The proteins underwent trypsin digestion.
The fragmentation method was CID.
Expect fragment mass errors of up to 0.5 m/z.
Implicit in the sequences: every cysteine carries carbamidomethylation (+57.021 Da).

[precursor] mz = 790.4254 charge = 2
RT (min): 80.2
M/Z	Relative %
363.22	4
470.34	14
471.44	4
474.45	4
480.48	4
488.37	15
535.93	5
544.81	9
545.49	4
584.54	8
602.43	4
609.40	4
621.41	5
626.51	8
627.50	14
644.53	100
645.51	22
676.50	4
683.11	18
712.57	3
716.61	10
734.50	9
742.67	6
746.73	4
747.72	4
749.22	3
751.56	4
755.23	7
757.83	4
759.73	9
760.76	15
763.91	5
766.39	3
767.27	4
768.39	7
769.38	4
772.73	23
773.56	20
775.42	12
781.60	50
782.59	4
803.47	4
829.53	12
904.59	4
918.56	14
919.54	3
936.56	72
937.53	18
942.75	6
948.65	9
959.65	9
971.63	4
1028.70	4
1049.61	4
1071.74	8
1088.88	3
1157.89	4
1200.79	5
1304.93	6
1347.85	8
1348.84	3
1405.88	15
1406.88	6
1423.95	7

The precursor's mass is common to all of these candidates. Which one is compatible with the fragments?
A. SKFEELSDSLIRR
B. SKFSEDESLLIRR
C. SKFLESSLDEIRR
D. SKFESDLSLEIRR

Candidate A: SKFEELSDSLIRR.

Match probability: 99%
Explained peaks: y5 = 644.53; b8 = 936.56; precursor-H2O++ = 781.60; y5 iso1 = 645.51; y11++ = 683.11; b8 iso1 = 937.53; b12 = 1405.88; y5-NH3 = 627.50; b8-H2O = 918.56; y7-NH3 = 829.53; b6-H2O = 716.61; y9++ = 544.81; b6 = 734.50; y6 = 759.73; y8 = 959.65; y11-NH3 = 1347.85; y5-H2O = 626.51; y9-NH3 = 1071.74; b12 iso1 = 1406.88; y10-NH3 = 1200.79; b5 = 621.41; b7-H2O = 803.47; b4-H2O = 474.45; y10++ = 609.40; y8++ = 480.48; b3 = 363.22; y11-NH3 iso1 = 1348.84